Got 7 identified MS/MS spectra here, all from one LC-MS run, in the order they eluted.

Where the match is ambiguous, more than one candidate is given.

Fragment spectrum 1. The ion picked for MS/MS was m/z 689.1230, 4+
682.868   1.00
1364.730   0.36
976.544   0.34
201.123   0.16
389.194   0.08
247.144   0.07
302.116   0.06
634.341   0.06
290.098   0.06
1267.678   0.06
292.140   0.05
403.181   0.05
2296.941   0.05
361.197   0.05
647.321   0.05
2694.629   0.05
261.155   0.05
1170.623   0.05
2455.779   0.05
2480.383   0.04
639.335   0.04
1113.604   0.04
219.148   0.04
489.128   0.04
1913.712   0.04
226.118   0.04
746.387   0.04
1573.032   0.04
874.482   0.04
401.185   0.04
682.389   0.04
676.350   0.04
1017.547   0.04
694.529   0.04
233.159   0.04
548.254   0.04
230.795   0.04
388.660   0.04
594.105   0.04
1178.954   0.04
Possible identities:
1) ISSDLKPGM(+15.99)VFVVPPGHPFVTIASNK 90%
Calculated monoisotopic mass: 2752.4622 Da
Cleavages seen: 8 of 25
Peaks accounted for: 201.123 -> b_2; 219.148 -> internal VF-CO; 247.144 -> internal VF; 261.155 -> y_2; 290.098 -> internal SSD; 292.140 -> internal PGH; 302.116 -> internal PGM(+15.99); 389.194 -> internal PPGH; 401.185 -> internal PGM(+15.99)V; 403.181 -> b_4; 548.254 -> internal PGM(+15.99)VF; 634.341 -> y_12^2; 647.321 -> internal PGM(+15.99)VFV; 682.868 -> y_13^2; 976.544 -> y_9; 1113.604 -> y_10; 1170.623 -> y_11; 1267.678 -> y_12; 1364.730 -> y_13

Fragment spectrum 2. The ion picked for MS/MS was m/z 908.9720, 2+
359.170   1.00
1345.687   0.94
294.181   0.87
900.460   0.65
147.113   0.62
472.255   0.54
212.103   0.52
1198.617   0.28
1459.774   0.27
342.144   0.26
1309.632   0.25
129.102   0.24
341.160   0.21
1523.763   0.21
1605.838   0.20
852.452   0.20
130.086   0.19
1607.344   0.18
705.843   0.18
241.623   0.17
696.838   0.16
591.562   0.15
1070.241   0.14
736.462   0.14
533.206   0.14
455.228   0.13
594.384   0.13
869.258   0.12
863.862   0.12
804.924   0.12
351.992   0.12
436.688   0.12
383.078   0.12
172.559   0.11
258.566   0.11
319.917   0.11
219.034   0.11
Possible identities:
1) NPFLFGSNRFETLFK 99%
Calculated monoisotopic mass: 1815.9308 Da
Cleavages seen: 8 of 14
Peaks accounted for: 129.102 -> y_1-H2O; 130.086 -> y_1-NH3; 147.113 -> y_1; 212.103 -> b_2; 294.181 -> y_2; 341.160 -> b_3-H2O; 342.144 -> b_3-NH3; 359.170 -> b_3; 455.228 -> b_4-NH3; 472.255 -> b_4; 696.838 -> b_12-H2O^2; 705.843 -> b_12^2; 900.460 -> p-NH3^2; 1198.617 -> y_10; 1309.632 -> b_11; 1345.687 -> y_11; 1523.763 -> b_13; 1605.838 -> y_13

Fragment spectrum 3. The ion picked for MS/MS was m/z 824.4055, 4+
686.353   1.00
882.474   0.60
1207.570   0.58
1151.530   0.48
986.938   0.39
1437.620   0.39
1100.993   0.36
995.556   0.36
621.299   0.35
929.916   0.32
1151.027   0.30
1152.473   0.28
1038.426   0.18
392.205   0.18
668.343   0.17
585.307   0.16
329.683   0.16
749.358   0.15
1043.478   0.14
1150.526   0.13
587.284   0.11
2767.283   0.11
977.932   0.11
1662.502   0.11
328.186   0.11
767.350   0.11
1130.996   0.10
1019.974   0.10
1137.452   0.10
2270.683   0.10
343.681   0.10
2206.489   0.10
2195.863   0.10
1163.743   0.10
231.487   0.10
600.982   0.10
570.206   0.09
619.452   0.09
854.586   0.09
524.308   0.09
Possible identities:
1) TPLM(+15.99)QVPVLVDLNGNHLWVNC(+57.02)EQHYSSK 85%
Calculated monoisotopic mass: 3293.5962 Da
Cleavages seen: 13 of 27
Protein: Basic 7S globulin 2 (Q8RVH5)
Peaks accounted for: 328.186 -> internal LVD; 524.308 -> internal PVLVD; 585.307 -> internal PLM(+15.99)QV; 587.284 -> b_5; 621.299 -> y_5; 668.343 -> b_6-H2O; 686.353 -> b_6; 749.358 -> y_6; 767.350 -> y_19^3; 882.474 -> b_8; 929.916 -> y_15^2; 977.932 -> y_16-H2O^2; 986.938 -> y_16^2; 995.556 -> b_9; 1038.426 -> y_8; 1043.478 -> y_17^2; 1100.993 -> y_18^2; 1150.526 -> y_19^2; 1151.027 -> y_19^2 13C; 1151.530 -> y_19^2 13C2; 1152.473 -> y_9; 1437.620 -> y_11

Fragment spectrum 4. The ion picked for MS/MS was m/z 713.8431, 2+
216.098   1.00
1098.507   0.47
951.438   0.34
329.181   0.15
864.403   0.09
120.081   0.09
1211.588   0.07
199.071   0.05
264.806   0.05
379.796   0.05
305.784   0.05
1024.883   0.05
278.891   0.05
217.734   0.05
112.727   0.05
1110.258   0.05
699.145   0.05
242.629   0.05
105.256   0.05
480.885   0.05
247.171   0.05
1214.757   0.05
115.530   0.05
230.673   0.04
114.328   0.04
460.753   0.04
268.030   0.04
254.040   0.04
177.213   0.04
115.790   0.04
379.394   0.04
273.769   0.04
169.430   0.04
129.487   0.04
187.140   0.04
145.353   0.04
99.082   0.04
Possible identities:
1) TNIFSYFFMTR 90%
Calculated monoisotopic mass: 1425.6751 Da
Cleavages seen: 4 of 10
Peaks accounted for: 120.081 -> imm. F; 199.071 -> b_2-NH3; 216.098 -> b_2; 329.181 -> b_3; 864.403 -> y_6; 951.438 -> y_7; 1098.507 -> y_8; 1211.588 -> y_9

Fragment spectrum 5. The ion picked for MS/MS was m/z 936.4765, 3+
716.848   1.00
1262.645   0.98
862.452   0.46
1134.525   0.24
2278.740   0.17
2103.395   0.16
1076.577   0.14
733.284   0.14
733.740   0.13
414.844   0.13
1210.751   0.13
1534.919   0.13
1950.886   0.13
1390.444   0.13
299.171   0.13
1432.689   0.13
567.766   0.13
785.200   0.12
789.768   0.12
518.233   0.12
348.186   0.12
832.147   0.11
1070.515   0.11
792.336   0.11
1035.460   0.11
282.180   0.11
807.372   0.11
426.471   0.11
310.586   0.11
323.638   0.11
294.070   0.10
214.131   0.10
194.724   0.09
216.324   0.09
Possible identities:
1) VQQHQGEGGGGVLNAIGETIAEIAETTK 90%
Calculated monoisotopic mass: 2806.4097 Da
Cleavages seen: 7 of 27
Protein: Seed biotin-containing protein SBP65 (GLYMA_06G283900, A0A0R0JWF4)
Peaks accounted for: 299.171 -> internal LNA; 518.233 -> b_11^2; 567.766 -> b_12^2; 716.848 -> b_15^2; 807.372 -> b_7; 862.452 -> y_8; 1035.460 -> b_11; 1076.577 -> y_10; 1134.525 -> b_12; 1262.645 -> y_12; 1432.689 -> b_15

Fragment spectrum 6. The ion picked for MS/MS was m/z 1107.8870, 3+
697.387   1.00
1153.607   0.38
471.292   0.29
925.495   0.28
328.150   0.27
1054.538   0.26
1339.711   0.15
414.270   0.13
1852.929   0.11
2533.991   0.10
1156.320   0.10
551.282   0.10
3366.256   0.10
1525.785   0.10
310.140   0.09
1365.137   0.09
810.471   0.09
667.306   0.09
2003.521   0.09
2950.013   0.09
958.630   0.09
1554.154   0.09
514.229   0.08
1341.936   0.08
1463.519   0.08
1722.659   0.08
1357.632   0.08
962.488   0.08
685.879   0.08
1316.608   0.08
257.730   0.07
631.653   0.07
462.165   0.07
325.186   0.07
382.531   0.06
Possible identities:
1) FDSFAVIM(+15.99)LC(+57.02)VGIPTEWSVVEDLPEGPAVK 90%
Calculated monoisotopic mass: 3320.6349 Da
Cleavages seen: 11 of 29
Peaks accounted for: 310.140 -> internal PTE-H2O; 325.186 -> internal GPAV; 328.150 -> internal PTE; 414.270 -> y_4; 471.292 -> y_5; 514.229 -> internal PTEW; 551.282 -> internal PEGPAV; 667.306 -> b_6; 697.387 -> y_7; 810.471 -> y_8; 925.495 -> y_9; 1054.538 -> y_10; 1153.607 -> y_11; 1339.711 -> y_13; 1525.785 -> y_14; 1852.929 -> y_17

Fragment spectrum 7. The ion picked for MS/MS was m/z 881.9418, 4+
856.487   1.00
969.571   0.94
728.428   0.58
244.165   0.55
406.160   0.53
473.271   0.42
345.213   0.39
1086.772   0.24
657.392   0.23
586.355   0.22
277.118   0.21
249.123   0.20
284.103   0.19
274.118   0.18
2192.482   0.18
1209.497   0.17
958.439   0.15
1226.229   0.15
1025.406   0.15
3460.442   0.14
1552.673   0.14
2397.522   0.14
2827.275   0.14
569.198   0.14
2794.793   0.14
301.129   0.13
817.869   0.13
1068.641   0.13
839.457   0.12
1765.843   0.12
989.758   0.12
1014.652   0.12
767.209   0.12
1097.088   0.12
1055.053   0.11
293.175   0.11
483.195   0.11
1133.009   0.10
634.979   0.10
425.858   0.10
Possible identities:
1) FEEFFGPGGRDPESVLSAFSWNVLQAALQTPK 90%
Calculated monoisotopic mass: 3523.7412 Da
Cleavages seen: 12 of 31
Peaks accounted for: 244.165 -> y_2; 249.123 -> a_2; 274.118 -> internal SW; 277.118 -> b_2; 301.129 -> internal WN; 345.213 -> y_3; 406.160 -> b_3; 473.271 -> y_4; 586.355 -> y_5; 657.392 -> y_6; 728.428 -> y_7; 839.457 -> y_8-NH3; 856.487 -> y_8; 969.571 -> y_9; 1068.641 -> y_10; 1552.673 -> b_14

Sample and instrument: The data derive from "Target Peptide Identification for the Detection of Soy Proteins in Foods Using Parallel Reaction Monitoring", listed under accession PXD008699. Sample organism: Glycine max. The study sought target peptides for detecting soy protein in foods such as a cookie matrix using parallel reaction monitoring. Soy ingredients were extracted and digested and analysed by data-dependent discovery LC-MS/MS to find candidate peptides. Experimental condition: material: seed (soy ingredient); extract: Tris-HCl urea DTT PVPP buffer, tryptic digest. Cleavage enzyme: trypsin. Instrument used: Q Exactive. Fragmentation used: HCD.